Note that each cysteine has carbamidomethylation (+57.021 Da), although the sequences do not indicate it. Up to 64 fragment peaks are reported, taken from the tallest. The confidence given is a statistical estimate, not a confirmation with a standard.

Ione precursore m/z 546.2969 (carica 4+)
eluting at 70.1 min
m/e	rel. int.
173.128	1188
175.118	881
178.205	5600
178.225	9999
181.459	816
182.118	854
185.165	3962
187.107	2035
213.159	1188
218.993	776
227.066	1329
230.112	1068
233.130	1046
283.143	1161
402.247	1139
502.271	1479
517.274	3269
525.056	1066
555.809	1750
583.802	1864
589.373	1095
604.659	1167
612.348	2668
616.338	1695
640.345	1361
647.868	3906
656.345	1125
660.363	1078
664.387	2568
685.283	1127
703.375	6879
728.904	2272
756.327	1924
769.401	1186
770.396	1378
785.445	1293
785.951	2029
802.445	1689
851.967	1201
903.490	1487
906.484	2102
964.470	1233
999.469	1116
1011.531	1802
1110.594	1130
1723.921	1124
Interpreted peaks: 175.118 y1 +R; 402.247 y3 +QV; 517.274 y4 +D; 616.338 y5 +V; 703.375 y6 +S; 802.445 y7 +V; 903.490 y8 +T; 283.143 b4^2+; 906.484 b7 +LLD; 502.271 b8^2+ +P; 583.802 b9^2+ +Y; 640.345 b10^2+ +L; 660.363 b5-18
Top candidate: K[+114.0429]GHQLLDPYLTVSVDQVR (prob. 99%)
Modifications: a diglycine remnant of ubiquitin on K1 | Chemical formula: C96H156N28O30 | Calculated monoisotopic mass: 2181.1542 Da | Precursor error: +2.0 ppm | Explained intensity: 29% | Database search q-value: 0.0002 | Source protein: Protein kinase C eta type (PRKCH, P24723) | Taxon: Homo sapiens | Neutral mass: 2181.158 Da

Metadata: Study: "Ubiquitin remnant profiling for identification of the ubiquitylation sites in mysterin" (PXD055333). The material is from Homo sapiens. The sample: strain: HEK293T; material: cells; genotype: mysterin ATPase mutant (K2426A/K2775A) overexpression; extract: K-ε-GG ubiquitin remnant peptide enrichment. Digested with trypsin. Spectra were recorded on Orbitrap Fusion Lumos using HCD fragmentation.